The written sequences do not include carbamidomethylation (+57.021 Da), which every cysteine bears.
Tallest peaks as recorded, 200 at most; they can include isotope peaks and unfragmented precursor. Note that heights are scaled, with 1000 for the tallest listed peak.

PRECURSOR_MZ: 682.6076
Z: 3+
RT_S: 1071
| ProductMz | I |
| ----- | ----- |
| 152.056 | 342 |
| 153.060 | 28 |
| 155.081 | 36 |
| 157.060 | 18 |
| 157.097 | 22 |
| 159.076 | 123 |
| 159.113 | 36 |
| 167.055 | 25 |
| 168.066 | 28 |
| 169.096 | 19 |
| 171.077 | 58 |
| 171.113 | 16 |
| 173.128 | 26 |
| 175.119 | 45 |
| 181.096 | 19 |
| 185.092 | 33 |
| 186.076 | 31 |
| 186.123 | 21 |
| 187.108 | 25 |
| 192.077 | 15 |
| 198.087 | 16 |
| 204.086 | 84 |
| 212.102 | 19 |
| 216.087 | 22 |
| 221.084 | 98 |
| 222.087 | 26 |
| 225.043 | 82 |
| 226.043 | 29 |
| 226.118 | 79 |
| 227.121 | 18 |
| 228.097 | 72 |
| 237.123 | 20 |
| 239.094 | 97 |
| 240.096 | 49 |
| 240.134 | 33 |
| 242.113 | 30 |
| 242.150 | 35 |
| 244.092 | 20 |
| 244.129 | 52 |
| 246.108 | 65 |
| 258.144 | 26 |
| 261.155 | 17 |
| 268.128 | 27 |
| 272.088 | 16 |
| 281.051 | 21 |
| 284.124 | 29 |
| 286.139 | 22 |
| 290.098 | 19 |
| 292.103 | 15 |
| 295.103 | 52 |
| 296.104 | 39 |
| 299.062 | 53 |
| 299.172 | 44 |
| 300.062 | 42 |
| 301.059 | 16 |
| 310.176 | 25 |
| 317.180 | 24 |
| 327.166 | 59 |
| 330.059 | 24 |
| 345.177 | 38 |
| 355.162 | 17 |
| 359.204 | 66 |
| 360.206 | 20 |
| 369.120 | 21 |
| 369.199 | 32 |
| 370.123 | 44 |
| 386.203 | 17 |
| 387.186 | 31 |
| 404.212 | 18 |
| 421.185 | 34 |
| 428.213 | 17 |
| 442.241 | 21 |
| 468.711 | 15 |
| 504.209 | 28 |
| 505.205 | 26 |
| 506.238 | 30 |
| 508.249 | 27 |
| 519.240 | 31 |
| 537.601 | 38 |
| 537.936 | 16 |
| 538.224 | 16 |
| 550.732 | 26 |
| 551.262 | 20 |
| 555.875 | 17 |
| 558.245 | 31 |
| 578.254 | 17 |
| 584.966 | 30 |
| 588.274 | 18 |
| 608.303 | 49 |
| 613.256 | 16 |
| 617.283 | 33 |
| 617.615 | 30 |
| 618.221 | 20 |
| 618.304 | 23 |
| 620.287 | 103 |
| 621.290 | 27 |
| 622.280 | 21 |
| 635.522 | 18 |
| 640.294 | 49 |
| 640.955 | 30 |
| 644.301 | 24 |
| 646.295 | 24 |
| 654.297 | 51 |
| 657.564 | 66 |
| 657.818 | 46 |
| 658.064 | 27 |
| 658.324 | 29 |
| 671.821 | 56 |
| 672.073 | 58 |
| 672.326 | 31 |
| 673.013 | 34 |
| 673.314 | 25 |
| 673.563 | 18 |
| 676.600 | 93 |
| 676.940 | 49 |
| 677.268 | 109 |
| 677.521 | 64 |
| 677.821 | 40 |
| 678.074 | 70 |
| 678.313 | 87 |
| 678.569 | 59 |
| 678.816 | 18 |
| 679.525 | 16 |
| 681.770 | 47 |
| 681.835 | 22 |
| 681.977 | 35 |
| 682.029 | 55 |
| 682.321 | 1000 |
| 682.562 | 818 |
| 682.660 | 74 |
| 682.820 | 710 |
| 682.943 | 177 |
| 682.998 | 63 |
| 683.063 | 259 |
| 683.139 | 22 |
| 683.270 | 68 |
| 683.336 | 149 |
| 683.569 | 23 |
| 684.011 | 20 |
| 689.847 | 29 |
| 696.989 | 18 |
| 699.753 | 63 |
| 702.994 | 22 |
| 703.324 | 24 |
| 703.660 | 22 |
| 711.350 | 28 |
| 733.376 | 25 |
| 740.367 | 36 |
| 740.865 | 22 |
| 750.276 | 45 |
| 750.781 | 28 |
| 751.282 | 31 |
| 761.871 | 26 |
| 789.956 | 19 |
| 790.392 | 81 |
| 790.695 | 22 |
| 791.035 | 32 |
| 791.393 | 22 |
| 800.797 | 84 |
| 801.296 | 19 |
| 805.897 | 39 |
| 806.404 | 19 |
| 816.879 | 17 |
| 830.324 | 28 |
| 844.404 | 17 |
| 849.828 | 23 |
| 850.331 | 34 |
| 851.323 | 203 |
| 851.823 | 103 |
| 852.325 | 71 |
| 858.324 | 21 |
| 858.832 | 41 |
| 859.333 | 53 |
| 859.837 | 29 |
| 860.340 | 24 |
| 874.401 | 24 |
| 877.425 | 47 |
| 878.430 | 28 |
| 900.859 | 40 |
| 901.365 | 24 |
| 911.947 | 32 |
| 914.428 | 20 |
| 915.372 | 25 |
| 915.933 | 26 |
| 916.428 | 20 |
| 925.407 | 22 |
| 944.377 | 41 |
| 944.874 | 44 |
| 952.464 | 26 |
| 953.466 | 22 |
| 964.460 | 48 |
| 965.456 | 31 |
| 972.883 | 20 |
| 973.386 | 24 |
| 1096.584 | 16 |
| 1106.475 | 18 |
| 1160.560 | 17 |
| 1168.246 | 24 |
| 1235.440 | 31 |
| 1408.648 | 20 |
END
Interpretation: TGSVTTTYCCNQDHCNK - 99%
Mods: only the fixed ones | Mass error: -1.3 ppm | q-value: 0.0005 | Neutral mass: 2044.801 Da | Stretches of unproven order: N11-D13, N16-K17
What each peak is: 159.076: b(2) | 228.097: b(3)-H2O | 244.129: y(2)-NH3 | 246.108: b(3) | 261.155: y(2) | 317.180: a(4) | 327.166: b(4)-H2O | 345.177: b(4) | 421.185: y(3) | 428.213: b(5)-H2O | 558.245: y(4) | 618.221: y(9)^2+ | 676.600: precursor-H2O^3+ | 676.940: precursor-H2O^3+ isotope | 699.753: y(10)^2+ | 750.276: y(11)^2+ | 750.781: y(11)^2+ isotope | 751.282: y(11)^2+ 2nd isotope | 800.797: y(12)^2+ | 801.296: y(12)^2+ isotope | 851.323: y(13)^2+ | 851.823: y(13)^2+ isotope | 852.325: y(13)^2+ 2nd isotope | 900.859: y(14)^2+ | 901.365: y(14)^2+ isotope | 915.372: y(7) | 944.377: y(15)^2+ | 944.874: y(15)^2+ isotope | 972.883: y(16)^2+ | 973.386: y(16)^2+ isotope | 1235.440: y(9)

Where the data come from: The protease here was trypsin. These are HCD spectra.